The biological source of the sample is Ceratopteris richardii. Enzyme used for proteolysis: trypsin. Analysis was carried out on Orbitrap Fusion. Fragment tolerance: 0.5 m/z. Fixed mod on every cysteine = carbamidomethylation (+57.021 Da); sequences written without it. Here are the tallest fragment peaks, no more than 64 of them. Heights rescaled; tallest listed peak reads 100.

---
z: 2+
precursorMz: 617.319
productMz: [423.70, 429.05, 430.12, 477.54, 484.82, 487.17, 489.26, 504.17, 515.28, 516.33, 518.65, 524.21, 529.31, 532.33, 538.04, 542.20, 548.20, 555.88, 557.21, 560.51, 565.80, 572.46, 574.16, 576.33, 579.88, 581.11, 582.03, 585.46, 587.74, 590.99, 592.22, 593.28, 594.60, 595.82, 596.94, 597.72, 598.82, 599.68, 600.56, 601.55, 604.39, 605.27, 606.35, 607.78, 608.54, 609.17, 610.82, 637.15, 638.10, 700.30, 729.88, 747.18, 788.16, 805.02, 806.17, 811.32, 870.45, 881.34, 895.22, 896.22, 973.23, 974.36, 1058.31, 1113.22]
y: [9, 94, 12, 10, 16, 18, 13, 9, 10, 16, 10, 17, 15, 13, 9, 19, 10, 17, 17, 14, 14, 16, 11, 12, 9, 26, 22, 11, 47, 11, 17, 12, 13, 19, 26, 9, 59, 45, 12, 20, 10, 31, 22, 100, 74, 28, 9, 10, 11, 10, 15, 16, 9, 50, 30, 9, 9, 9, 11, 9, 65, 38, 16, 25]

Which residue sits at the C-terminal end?
That is lysine (K).

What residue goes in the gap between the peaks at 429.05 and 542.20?
The two peaks differ by 113.15; this matches leucine or isoleucine (L/I), residue mass 113.08.

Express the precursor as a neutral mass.
1232.623 Da, the result of (m/z minus 1.00728) times 2.

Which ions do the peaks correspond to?
y4 429.05; y4 isotope 430.12; y9++ 487.17; y5 542.20; b7-NH3 788.16; b7 805.02; b7 isotope 806.17; y9 973.23; y9 isotope 974.36

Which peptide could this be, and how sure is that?
IM(+15.99)GPNYIPGQK, 90%

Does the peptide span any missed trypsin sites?
No missed sites.

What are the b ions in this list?
b7.

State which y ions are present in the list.
y4, y5 and y9.